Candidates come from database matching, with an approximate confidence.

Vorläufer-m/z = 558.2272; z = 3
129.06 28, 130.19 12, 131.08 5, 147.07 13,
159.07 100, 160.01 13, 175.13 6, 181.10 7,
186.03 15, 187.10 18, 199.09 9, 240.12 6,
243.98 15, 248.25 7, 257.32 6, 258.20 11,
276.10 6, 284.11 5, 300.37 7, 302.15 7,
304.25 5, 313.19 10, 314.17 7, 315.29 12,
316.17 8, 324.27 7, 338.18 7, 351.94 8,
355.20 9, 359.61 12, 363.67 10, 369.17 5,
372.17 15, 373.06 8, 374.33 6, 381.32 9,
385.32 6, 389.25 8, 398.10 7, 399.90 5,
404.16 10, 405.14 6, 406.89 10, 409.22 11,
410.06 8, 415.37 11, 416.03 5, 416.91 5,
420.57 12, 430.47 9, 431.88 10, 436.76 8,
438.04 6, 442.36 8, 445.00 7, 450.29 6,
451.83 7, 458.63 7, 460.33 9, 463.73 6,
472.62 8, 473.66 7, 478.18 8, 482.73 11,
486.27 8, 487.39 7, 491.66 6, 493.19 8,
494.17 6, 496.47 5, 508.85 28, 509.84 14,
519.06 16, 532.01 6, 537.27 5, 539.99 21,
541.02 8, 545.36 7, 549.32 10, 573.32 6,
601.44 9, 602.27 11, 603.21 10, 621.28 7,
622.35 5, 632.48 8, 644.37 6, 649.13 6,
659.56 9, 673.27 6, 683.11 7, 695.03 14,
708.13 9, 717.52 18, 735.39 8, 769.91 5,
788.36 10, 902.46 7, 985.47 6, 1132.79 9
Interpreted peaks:
* 147.07 = y1 +K
* 276.10 = y2 +E
* 404.16 = y3 +Q
* 519.06 = y4 +D
* 708.13 = y12 2+
* 472.62 = y12 3+
* 187.10 = b2 +SV
* 258.20 = b3 +A
* 315.29 = b4 +G
* 673.27 = b7 +KDD
* 129.06 = y1-H2O
* 602.27 = y5-H3PO4
* 788.36 = y7-H3PO4
* 451.83 = y8-H3PO4 2+
* 695.03 = y13-H3PO4 2+
* 240.12 = b3-H2O
* 159.07 = a2
Candidate peptides:
1) SVAGKDDNADT[Phospho]DQEK	confident
PTMs: phosphorylation on T11; Molecular formula: C62H102N19O33P; Explained intensity: 29%; Bonds covered: 8 of 14; From protein: Kinesin-like protein KIF21A (Kif21a, Q9QXL2); Organism: Mus musculus

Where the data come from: Sample source (organism): Mus musculus. Acquisition instrument: Orbitrap Fusion Lumos. Fragment masses are of low resolution, good to about 0.5 m/z.